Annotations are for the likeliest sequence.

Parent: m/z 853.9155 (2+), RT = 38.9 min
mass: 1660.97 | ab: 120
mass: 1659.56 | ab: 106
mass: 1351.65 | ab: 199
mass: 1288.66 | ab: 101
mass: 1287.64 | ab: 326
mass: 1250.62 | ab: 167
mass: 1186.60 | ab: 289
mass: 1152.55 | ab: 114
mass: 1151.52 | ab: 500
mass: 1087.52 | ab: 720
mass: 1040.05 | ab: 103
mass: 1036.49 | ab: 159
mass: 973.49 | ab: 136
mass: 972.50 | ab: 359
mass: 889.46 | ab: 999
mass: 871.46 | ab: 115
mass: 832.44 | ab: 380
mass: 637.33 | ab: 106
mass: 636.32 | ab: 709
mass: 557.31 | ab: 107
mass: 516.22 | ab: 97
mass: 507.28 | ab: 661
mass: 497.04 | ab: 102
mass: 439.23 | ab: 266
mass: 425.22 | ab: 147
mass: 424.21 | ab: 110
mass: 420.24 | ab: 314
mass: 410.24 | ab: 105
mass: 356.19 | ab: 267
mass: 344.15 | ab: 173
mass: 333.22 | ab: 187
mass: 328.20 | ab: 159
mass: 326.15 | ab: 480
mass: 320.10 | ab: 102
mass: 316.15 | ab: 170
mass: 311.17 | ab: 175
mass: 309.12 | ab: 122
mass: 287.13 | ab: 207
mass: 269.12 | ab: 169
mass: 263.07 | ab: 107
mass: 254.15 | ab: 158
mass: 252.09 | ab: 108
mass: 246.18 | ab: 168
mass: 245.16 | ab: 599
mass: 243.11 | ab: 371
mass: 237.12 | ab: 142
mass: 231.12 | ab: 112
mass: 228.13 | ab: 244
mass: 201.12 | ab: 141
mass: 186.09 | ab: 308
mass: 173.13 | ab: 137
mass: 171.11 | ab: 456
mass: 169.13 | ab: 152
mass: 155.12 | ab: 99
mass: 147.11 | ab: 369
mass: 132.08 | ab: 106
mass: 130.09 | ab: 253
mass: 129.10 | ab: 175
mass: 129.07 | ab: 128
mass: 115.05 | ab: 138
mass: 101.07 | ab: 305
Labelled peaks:
m/z 147.11: y1 +K
m/z 246.18: y2 +V
m/z 333.22: y3 +S
m/z 420.24: y4 +S
m/z 507.28: y5 +S
m/z 636.32: y6 +E
m/z 832.44: y8 +PV
m/z 889.46: y9 +G
m/z 1036.49: y10 +M(ox)
m/z 1151.52: y11 +D
m/z 1250.62: y12 +V
m/z 1351.65: y13 +T
m/z 171.11: b2 +LG
m/z 228.13: b3 +G
m/z 356.19: b4 +Q
m/z 129.10: y1-H2O
m/z 130.09: y1-NH3
m/z 871.46: y9-H2O
m/z 972.50: y10-CH4SO
m/z 1087.52: y11-CH4SO
m/z 1186.60: y12-CH4SO
m/z 1287.64: y13-CH4SO
m/z 439.23: b5-H2O
m/z 328.20: a4
m/z 115.05: int. GG
m/z 173.13: int. TV-CO
m/z 186.09: int. GQ
m/z 201.12: int. TV
m/z 243.11: int. GGQ
m/z 254.15: int. GPV
m/z 269.12: int. GQT-H2O
m/z 287.13: int. GQT
m/z 344.15: int. GGQT
m/z 101.07: imm(Q)
Hits:
#1 LGGQTVDM(ox)GPVESSSVK, probability 99%
Modified residues: oxidation on M8 | Chemical formula: C70H119N19O28S | Intensity explained: 72% | Cleavages seen: 14 of 16 | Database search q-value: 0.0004 | From protein: Aspartate carbamoyltransferase (pyrB, A0A558G866) | Location: 65-81 | Protein's organism: Haloferax volcanii | Neutral mass: 1705.816 Da | Residues whose order the peaks leave open: L1-G2, P10-V11

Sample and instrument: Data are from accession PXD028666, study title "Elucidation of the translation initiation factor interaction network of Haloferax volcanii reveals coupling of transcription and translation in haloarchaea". The sample analysed here came from Haloferax volcanii. Conditions of this sample: material: cytoplasmic extract, nickel affinity eluate; extract: His6-tag co-affinity isolation, tryptic digest. The protein sample was treated with trypsin for digestion. MS/MS on LTQ Orbitrap Velos, fragmentation by HCD.